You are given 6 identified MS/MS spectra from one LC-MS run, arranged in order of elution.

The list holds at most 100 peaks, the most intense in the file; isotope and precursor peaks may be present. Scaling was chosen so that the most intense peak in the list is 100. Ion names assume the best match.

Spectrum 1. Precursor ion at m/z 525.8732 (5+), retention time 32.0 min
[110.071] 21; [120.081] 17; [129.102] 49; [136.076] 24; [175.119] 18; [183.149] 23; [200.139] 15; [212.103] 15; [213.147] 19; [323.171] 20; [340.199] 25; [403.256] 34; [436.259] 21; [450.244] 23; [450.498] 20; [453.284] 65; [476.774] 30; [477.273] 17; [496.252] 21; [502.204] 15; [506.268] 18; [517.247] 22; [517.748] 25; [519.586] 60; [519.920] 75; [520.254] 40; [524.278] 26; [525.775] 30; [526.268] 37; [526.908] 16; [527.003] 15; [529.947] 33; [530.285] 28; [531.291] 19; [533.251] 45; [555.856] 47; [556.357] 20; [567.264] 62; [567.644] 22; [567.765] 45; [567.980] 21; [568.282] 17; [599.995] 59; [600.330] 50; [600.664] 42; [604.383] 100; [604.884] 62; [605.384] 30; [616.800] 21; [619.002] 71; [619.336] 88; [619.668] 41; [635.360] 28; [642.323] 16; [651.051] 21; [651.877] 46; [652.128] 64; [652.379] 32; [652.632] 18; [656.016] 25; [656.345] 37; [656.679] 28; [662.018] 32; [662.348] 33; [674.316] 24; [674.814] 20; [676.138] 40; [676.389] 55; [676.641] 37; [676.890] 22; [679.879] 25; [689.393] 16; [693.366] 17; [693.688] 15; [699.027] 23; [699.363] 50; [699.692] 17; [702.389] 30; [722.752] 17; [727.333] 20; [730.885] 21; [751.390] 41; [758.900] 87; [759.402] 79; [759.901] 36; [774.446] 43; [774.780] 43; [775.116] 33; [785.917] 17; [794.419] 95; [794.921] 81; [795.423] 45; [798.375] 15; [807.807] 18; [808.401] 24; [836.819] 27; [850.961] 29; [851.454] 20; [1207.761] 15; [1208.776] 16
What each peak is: [(175.119, "y1"), (702.389, "y6"), (476.774, "y8^2"), (758.900, "y13^2"), (506.268, "y13^3"), (794.419, "y14^2"), (529.947, "y14^3"), (850.961, "y15^2"), (567.644, "y15^3"), (599.995, "y16^3"), (619.002, "y17^3"), (662.018, "y18^3"), (642.323, "b8"), (751.390, "b23^3"), (496.252, "b7-H2O"), (110.071, "immonium H"), (136.076, "immonium Y"), (477.273, "y8^2 M+1"), (530.285, "y14^3 M+1"), (567.980, "y15^3 M+1"), (600.330, "y16^3 M+1"), (600.664, "y16^3 M+2"), (619.336, "y17^3 M+1"), (619.668, "y17^3 M+2"), (662.348, "y18^3 M+1"), (759.402, "y13^2 M+1"), (759.901, "y13^2 M+2"), (794.921, "y14^2 M+1"), (795.423, "y14^2 M+2")]
First choice: AGLGGGTQEGPLAGTYKDHLKEAQAR
Match probability: 99%
Precursor mass error: -0.4 ppm
Taxon: Homo sapiens
Residues whose order the peaks leave open: A1-Q8, G14-D18, H19-L20, K21-A23, Q24-A25

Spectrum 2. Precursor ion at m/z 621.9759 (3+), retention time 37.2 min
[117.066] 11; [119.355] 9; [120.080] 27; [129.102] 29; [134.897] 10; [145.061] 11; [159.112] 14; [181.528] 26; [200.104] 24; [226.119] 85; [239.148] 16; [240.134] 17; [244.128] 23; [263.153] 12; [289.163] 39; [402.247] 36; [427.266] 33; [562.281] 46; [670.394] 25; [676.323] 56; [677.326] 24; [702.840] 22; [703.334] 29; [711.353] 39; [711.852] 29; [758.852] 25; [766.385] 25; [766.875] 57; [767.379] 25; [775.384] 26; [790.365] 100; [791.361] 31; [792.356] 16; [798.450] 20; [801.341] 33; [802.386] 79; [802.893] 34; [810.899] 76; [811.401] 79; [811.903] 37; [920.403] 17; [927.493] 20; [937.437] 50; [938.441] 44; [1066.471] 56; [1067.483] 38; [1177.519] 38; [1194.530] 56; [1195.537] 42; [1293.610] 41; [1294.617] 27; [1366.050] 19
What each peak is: [(289.163, "y2"), (402.247, "y3"), (562.281, "y4"), (676.323, "y5"), (790.365, "y6"), (937.437, "y7"), (1066.471, "y8"), (1194.530, "y9"), (1293.610, "y10"), (711.353, "y11^2"), (775.384, "y12^2"), (810.899, "y13^2"), (145.061, "b2"), (244.128, "b3"), (670.394, "b7"), (798.450, "b8"), (927.493, "b9"), (920.403, "y7-NH3"), (1177.519, "y9-NH3"), (702.840, "y11-NH3^2"), (766.385, "y12-H2O^2"), (766.875, "y12-NH3^2"), (802.386, "y13-NH3^2"), (226.119, "b3-H2O"), (117.066, "a2"), (200.104, "internal AQ"), (427.266, "internal VAQK"), (120.080, "immonium F"), (677.326, "y5 M+1"), (711.852, "y11^2 M+1"), (767.379, "y12-NH3^2 M+1"), (791.361, "y6 M+1"), (802.893, "y13-NH3^2 M+1"), (811.401, "y13^2 M+1"), (811.903, "y13^2 M+2"), (938.441, "y7 M+1"), (1067.483, "y8 M+1"), (1195.537, "y9 M+1"), (1294.617, "y10 M+1")]
First choice: GSVAQKVQEFNNC[+57.0215]LNR
Match probability: 99%
Precursor mass error: +0.1 ppm
Taxon: Homo sapiens
Residues whose order the peaks leave open: G1-S2, N15-R16

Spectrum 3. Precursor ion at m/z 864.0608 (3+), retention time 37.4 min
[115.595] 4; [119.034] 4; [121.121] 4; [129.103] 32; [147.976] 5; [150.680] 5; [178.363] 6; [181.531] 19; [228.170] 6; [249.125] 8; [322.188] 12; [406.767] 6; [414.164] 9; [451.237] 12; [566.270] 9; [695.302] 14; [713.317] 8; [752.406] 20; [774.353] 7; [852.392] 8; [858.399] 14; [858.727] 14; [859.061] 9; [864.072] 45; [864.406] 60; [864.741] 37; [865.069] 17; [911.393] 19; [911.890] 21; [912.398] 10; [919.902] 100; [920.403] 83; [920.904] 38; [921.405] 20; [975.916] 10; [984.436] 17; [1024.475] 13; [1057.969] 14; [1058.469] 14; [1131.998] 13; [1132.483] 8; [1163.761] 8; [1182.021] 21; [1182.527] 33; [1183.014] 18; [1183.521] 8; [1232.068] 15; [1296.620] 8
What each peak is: [(322.188, "y2"), (451.237, "y3"), (566.270, "y4"), (695.302, "y5"), (1024.475, "y8"), (1182.527, "y10"), (713.317, "y12^2"), (919.902, "y17^2"), (984.436, "y18^2"), (1057.969, "y19^2"), (1182.021, "y21^2"), (228.170, "b2"), (752.406, "b6"), (911.393, "y17-NH3^2"), (975.916, "y18-NH3^2"), (858.399, "prec-NH3^3"), (249.125, "internal TF"), (414.164, "internal PGSGD"), (858.727, "prec-NH3^3 M+1"), (859.061, "prec-NH3^3 M+2"), (911.890, "y17-NH3^2 M+1"), (912.398, "y17-NH3^2 M+2"), (920.403, "y17^2 M+1"), (920.904, "y17^2 M+2"), (921.405, "y17^2 M+3"), (1058.469, "y19^2 M+1"), (1183.521, "y10 M+1")]
First choice: KVTFFEPGSGDENGTSNKEDEFR
Match probability: 90%
Precursor mass error: -0.5 ppm
Taxon: Homo sapiens
Residues whose order the peaks leave open: K1-V2, T3-F4, P7-D11, E12-N13, G14-T15, S16-K18, F22-R23

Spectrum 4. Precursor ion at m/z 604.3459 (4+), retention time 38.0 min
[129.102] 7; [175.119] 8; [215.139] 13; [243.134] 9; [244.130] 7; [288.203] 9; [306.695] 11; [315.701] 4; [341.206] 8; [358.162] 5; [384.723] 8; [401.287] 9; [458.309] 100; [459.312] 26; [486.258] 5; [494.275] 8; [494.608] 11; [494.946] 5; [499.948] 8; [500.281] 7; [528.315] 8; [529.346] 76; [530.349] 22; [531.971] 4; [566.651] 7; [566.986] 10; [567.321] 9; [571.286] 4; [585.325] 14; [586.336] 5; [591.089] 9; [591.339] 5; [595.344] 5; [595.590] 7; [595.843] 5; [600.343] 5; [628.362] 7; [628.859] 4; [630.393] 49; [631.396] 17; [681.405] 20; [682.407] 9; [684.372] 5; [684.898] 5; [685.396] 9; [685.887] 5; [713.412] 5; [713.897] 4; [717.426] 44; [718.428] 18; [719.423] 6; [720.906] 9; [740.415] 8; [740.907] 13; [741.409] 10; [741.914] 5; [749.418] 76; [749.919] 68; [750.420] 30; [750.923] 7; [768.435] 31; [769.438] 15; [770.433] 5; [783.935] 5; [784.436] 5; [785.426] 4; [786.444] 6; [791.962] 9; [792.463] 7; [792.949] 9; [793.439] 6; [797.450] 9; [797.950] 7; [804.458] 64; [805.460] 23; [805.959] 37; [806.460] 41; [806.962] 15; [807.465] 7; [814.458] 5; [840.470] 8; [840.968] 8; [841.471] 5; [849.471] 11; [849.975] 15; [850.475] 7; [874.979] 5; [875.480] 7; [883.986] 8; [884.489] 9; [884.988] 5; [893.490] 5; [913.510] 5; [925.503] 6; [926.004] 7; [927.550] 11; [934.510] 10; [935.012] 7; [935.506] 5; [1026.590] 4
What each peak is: [(175.119, "y1"), (288.203, "y2"), (401.287, "y3"), (458.309, "y4"), (529.346, "y5"), (630.393, "y6"), (315.701, "y6^2"), (717.426, "y7"), (804.458, "y8"), (243.134, "b2"), (358.162, "b3"), (486.258, "b4"), (585.325, "b5"), (713.412, "b6"), (814.458, "b7"), (927.550, "b8"), (628.362, "b11^2"), (685.396, "b12^2"), (720.906, "b13^2"), (749.418, "b14^2"), (499.948, "b14^3"), (805.959, "b15^2"), (849.471, "b16^2"), (566.651, "b16^3"), (306.695, "y6-H2O^2"), (786.444, "y8-H2O"), (797.450, "b7-NH3"), (740.415, "b14-H2O^2"), (740.907, "b14-NH3^2"), (840.470, "b16-H2O^2"), (883.986, "b17-H2O^2"), (934.510, "b18-H2O^2"), (215.139, "a2"), (805.460, "prec^3"), (244.130, "internal DK"), (459.312, "y4 M+1"), (500.281, "b14^3 M+1"), (530.349, "y5 M+1"), (566.986, "b16^3 M+1"), (567.321, "b16^3 M+2"), (628.859, "b11^2 M+1"), (631.396, "y6 M+1"), (718.428, "y7 M+1"), (741.409, "b14-NH3^2 M+1"), (741.914, "b14-NH3^2 M+2"), (749.919, "b14^2 M+1"), (750.420, "b14^2 M+2"), (750.923, "b14^2 M+3"), (806.460, "b15^2 M+1"), (806.962, "b15^2 M+2"), (807.465, "b15^2 M+3"), (840.968, "b16-H2O^2 M+1"), (841.471, "b16-H2O^2 M+2"), (849.975, "b16^2 M+1"), (850.475, "b16^2 M+2"), (884.489, "b17-H2O^2 M+1"), (884.988, "b17-H2O^2 M+2"), (935.012, "b18-H2O^2 M+1"), (935.506, "b18-H2O^2 M+2")]
First choice: LEDKVKTLKAENAGLSSTAGLLR
Match probability: 99%
Precursor mass error: +0.2 ppm
Taxon: Homo sapiens
Residues whose order the peaks leave open: L1-E2, K9-E11

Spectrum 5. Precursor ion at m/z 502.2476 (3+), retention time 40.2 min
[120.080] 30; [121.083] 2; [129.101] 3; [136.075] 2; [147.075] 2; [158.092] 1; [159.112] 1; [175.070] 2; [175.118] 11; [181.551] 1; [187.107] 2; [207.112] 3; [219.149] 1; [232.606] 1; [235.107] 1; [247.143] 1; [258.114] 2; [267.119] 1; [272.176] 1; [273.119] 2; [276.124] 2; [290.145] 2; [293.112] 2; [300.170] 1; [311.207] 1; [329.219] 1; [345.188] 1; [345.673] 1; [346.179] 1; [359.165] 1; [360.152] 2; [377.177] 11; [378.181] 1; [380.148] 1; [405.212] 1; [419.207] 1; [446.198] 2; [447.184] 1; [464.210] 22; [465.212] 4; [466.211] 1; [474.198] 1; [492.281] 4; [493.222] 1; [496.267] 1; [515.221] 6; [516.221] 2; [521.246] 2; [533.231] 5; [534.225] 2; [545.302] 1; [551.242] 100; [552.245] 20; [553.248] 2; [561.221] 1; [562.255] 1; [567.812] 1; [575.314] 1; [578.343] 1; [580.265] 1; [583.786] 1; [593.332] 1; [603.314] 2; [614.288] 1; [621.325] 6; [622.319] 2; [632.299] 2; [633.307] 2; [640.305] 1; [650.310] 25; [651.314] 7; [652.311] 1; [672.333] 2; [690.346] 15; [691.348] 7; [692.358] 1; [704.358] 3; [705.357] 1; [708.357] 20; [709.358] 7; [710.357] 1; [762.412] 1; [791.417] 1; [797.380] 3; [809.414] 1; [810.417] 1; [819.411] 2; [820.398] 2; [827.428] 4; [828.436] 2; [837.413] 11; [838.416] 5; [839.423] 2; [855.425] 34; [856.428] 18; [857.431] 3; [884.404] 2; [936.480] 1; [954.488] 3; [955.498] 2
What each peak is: [(175.118, "y1"), (290.145, "y2"), (377.177, "y3"), (464.210, "y4"), (232.606, "y4^2"), (551.242, "y5"), (276.124, "y5^2"), (650.310, "y6"), (797.380, "y7"), (884.404, "y8"), (329.219, "b3"), (492.281, "b4"), (621.325, "b5"), (708.357, "b6"), (855.425, "b7"), (954.488, "b8"), (158.092, "y1-NH3"), (273.119, "y2-NH3"), (359.165, "y3-H2O"), (360.152, "y3-NH3"), (446.198, "y4-H2O"), (447.184, "y4-NH3"), (533.231, "y5-H2O"), (267.119, "y5-H2O^2"), (632.299, "y6-H2O"), (311.207, "b3-H2O"), (603.314, "b5-H2O"), (690.346, "b6-H2O"), (345.673, "b6-H2O^2"), (837.413, "b7-H2O"), (419.207, "b7-H2O^2"), (936.480, "b8-H2O"), (593.332, "a5"), (827.428, "a7"), (147.075, "internal SS-CO"), (159.112, "internal VS-CO"), (175.070, "internal SS"), (187.107, "internal VS"), (207.112, "internal SF-CO"), (219.149, "internal FV-CO"), (235.107, "internal SF"), (247.143, "internal FV"), (293.112, "internal YE"), (380.148, "internal YES"), (120.080, "immonium F"), (136.075, "immonium Y"), (121.083, "immonium F M+1"), (378.181, "y3 M+1"), (465.212, "y4 M+1"), (552.245, "y5 M+1"), (553.248, "y5 M+2"), (633.307, "y6-H2O M+1"), (651.314, "y6 M+1"), (691.348, "b6-H2O M+1"), (709.358, "b6 M+1"), (710.357, "b6 M+2"), (828.436, "a7 M+1"), (838.416, "b7-H2O M+1"), (839.423, "b7-H2O M+2"), (856.428, "b7 M+1"), (857.431, "b7 M+2"), (955.498, "b8 M+1")]
First choice: KSLYESFVSSSDR
Match probability: 99%
Precursor mass error: +0.3 ppm
Taxon: Homo sapiens
Residues whose order the peaks leave open: K1-L3

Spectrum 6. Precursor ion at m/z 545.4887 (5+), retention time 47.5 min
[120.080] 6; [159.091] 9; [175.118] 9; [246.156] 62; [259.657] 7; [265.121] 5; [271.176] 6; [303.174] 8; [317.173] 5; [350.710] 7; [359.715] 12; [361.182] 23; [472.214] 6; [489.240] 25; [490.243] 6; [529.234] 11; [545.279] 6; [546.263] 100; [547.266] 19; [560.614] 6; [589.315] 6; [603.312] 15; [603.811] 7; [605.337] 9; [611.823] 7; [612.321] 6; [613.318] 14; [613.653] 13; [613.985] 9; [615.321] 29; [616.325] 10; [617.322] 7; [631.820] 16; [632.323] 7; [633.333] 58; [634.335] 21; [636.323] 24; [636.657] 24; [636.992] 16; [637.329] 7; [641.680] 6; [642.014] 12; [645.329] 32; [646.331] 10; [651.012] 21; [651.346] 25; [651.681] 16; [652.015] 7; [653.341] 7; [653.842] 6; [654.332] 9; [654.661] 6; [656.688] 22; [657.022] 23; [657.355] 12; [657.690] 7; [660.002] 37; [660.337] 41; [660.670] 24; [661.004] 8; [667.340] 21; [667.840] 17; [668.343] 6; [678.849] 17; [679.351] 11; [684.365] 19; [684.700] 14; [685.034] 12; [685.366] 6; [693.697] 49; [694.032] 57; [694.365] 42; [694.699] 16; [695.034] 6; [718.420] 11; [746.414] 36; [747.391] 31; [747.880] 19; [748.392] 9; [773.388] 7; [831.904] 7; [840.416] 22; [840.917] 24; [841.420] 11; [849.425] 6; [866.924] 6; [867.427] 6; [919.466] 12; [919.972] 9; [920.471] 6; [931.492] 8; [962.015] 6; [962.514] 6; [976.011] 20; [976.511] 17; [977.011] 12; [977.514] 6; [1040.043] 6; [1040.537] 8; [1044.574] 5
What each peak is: [(175.118, "y1"), (246.156, "y2"), (361.182, "y3"), (489.240, "y4"), (645.329, "y6"), (773.388, "y7"), (678.849, "y13^2"), (840.416, "y15^2"), (560.614, "y15^3"), (636.323, "y18^3"), (660.002, "y19^3"), (633.333, "b5"), (317.173, "b5^2"), (746.414, "b6"), (931.492, "b9"), (1044.574, "b10"), (684.365, "b12^2"), (919.466, "b17^2"), (613.318, "b17^3"), (976.011, "b18^2"), (651.012, "b18^3"), (1040.043, "b19^2"), (693.697, "b19^3"), (472.214, "y4-NH3"), (529.234, "y5-NH3"), (265.121, "y5-NH3^2"), (831.904, "y15-NH3^2"), (615.321, "b5-H2O"), (605.337, "a5"), (718.420, "a6"), (120.080, "immonium F"), (159.091, "immonium W"), (490.243, "y4 M+1"), (613.653, "b17^3 M+1"), (613.985, "b17^3 M+2"), (616.325, "b5-H2O M+1"), (634.335, "b5 M+1"), (636.657, "y18^3 M+1"), (636.992, "y18^3 M+2"), (637.329, "y18^3 M+3"), (646.331, "y6 M+1"), (651.346, "b18^3 M+1"), (651.681, "b18^3 M+2"), (652.015, "b18^3 M+3"), (660.337, "y19^3 M+1"), (660.670, "y19^3 M+2"), (661.004, "y19^3 M+3"), (679.351, "y13^2 M+1"), (694.032, "b19^3 M+1"), (694.365, "b19^3 M+2"), (694.699, "b19^3 M+3"), (840.917, "y15^2 M+1"), (841.420, "y15^2 M+2"), (919.972, "b17^2 M+1"), (920.471, "b17^2 M+2"), (976.511, "b18^2 M+1"), (977.011, "b18^2 M+2"), (977.514, "b18^2 M+3"), (1040.537, "b19^2 M+1")]
First choice: IREFSLAGGIWHGRAEGLQVGQDAR
Match probability: 99%
Precursor mass error: +0.7 ppm
Taxon: Homo sapiens
Residues whose order the peaks leave open: I1-S5, W11-H12, G13-G17, V20-G21

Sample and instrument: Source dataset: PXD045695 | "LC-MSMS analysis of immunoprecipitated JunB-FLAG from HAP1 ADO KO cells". The sample material stems from Homo sapiens. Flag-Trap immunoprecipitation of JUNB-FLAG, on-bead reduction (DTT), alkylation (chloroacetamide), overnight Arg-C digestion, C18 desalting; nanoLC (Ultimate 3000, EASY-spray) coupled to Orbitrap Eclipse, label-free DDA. Conditions of this sample: strain: HAP1; material: cells; genotype: ADO knockout, transfected with JUNB-FLAG plasmid; health: chronic myelogenous leukemia derived cell line; treatment: non-targeting control siRNA; dose: 25 nM siRNA; medium: IMDM; extract: JUNB-FLAG immunoprecipitation (Flag-Trap), Arg-C digest. The fragmentation method was HCD, and the measurements were made on Orbitrap Eclipse.